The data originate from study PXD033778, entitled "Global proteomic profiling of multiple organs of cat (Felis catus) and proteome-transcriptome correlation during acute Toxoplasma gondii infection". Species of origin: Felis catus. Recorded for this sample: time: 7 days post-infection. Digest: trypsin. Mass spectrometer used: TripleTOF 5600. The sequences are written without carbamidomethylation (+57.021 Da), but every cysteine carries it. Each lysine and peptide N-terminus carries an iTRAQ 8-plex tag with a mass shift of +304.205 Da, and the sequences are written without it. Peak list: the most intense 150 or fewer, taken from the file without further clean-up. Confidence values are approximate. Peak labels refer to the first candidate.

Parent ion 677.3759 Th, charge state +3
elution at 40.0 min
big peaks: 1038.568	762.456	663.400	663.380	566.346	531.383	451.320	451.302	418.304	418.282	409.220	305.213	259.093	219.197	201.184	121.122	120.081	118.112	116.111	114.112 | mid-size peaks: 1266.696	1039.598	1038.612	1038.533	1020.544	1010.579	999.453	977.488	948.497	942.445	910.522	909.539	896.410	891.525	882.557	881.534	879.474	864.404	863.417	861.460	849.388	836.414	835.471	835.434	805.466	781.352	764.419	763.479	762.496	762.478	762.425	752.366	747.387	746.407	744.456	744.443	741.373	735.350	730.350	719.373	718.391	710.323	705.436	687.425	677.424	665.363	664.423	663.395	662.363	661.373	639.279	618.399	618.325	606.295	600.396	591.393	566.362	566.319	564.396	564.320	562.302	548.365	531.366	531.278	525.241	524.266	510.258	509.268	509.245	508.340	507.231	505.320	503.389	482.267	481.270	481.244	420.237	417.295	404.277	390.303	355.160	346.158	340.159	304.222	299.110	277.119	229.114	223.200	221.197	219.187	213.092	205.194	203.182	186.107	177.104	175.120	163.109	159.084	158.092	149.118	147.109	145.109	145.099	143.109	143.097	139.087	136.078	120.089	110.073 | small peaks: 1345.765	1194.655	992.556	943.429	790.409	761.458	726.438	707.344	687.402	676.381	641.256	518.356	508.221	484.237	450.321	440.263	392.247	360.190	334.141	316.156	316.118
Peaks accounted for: 451.320: y1 +K | 566.346: y2 +D | 663.400: y3 +P | 879.474: y5 +DT | 992.556: y6 +I | 418.304: b1 +L | 531.383: b2 +L | 762.478: b5 +SSG | 909.539: b6 +F | 1038.568: b7 +E | 1266.696: b9 +ID | 861.460: y5-H2O | 741.373: y11-H2O^2+ | 600.396: b3-H2O | 744.456: b5-H2O | 891.525: b6-H2O | 390.303: a1 | 503.389: a2 | 1010.579: a7 | 334.141: internal-GFE | 305.213: whole tag | 114.112: reporter | 116.111: reporter | 118.112: reporter | 121.122: reporter
Top hit: LLSSGFEIDTPDK - 99%
Elemental formula: C77[13C]14H148N20[15N]2O29
Calculated monoisotopic mass: 2029.1193 Da
Matched intensity: 31%
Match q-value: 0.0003
Protein: Ankyrin repeat domain 44 (ANKRD44, A0ABI7ZVZ0)
Precursor neutral mass: 2029.106 Da